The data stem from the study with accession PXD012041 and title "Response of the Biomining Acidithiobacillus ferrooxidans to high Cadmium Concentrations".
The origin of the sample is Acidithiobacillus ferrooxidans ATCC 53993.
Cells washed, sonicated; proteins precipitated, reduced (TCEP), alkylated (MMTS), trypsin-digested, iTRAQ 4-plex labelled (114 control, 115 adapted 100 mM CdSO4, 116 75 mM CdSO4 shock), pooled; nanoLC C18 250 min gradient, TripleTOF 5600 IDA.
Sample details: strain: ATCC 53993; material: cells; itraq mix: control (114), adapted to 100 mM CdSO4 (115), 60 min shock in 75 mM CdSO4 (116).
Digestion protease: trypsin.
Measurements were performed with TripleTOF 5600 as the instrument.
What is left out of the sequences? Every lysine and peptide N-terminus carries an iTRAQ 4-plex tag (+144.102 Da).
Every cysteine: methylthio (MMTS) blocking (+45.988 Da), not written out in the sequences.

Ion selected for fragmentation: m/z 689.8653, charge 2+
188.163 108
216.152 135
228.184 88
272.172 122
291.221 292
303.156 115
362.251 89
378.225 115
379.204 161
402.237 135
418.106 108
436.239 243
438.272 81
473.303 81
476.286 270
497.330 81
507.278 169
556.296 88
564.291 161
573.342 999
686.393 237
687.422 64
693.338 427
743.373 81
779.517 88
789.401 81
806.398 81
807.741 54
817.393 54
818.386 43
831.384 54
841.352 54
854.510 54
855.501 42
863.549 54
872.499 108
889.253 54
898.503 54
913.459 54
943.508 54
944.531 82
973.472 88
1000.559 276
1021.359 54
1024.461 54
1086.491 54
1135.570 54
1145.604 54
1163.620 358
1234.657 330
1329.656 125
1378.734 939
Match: AYGAGELPGQK
Chance of being right: 90%
Modified residues: only the fixed ones | Precursor error: -24.3 ppm | Backbone bonds with an ion: 8 of 10 | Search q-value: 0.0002 | Protein: Pyridine nucleotide-disulfide oxidoreductase (DN052_12750, A0A2W1KCZ1) | Species: Acidithiobacillus ferrooxidans | Neutral mass: 1377.716 Da
Assignments: y4 = 573.342; b6 = 693.338; y10 = 1163.620; y9 = 1000.559; y3 = 476.286; b3 = 436.239; b4 = 507.278; b2 = 379.204; b5 = 564.291; y7 = 872.499; y10-H2O = 1145.604